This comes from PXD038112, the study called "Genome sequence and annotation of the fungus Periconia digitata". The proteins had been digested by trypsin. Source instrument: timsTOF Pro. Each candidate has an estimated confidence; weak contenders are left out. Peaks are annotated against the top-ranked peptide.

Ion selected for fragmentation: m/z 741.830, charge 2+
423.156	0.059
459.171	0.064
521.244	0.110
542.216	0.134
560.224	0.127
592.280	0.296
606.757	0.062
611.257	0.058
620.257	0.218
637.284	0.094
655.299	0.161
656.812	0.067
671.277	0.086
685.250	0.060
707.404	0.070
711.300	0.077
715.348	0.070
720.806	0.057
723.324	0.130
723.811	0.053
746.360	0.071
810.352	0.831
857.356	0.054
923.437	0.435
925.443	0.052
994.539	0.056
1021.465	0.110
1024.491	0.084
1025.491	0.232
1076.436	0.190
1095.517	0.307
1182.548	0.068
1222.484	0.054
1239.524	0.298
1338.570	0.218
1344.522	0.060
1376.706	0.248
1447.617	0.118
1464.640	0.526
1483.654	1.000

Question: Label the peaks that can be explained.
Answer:
ion	m/z
y5	521.244
b7-H2O	542.216
b7	560.224
y6	592.280
b8-H2O	655.299
y7	723.324
y8	810.352
y9	923.437
y10	1024.491
y11	1095.517
y12	1182.548

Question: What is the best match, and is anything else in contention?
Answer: DGAGSATLSMAM(ox)AGAR
Confidence: firm